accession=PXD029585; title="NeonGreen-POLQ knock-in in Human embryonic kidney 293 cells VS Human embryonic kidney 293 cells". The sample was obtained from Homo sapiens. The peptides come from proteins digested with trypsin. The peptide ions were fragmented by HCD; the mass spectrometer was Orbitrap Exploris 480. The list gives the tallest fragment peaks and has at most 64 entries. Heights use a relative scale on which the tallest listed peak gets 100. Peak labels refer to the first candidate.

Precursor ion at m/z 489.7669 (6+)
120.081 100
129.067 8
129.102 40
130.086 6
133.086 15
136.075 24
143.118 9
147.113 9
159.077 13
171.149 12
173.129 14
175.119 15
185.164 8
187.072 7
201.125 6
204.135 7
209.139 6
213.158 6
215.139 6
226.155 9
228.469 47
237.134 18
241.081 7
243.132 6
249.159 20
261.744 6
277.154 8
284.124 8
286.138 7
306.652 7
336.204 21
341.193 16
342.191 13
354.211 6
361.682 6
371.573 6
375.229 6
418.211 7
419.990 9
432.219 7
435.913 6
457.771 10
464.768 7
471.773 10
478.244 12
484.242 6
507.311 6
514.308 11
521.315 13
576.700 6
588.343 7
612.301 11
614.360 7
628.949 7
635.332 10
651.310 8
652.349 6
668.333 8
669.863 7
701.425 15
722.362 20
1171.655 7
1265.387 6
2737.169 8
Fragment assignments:
| m/z | ion |
|---|---|
| 147.113 | y1 +K |
| 204.135 | y2 +G |
| 341.193 | y3 +H |
| 635.332 | y5 +FF |
| 722.362 | y6 +S |
| 361.682 | y6^2 |
| 668.333 | y11^2 |
| 478.244 | y12^3 +P |
| 336.204 | b3 +VVH |
| 457.771 | b8^2 |
| 514.308 | b9^2 +I |
| 129.102 | y1-H2O |
| 130.086 | y1-NH3 |
| 171.149 | a2 |
| 354.211 | int PKQ |
| 612.301 | int PKQEE |
| 120.081 | imm. F |
Interpretation: VVHVVDKHILVFDPKQEEVSFFHGK
Confidence: 90%
Mods: none; Error: -0.8 ppm; Cleavages seen: 10 of 24; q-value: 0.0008; Protein's organism: Homo sapiens; Order not shown by the fragments: V1-H3, V4-H8, L10-D13, K15-V19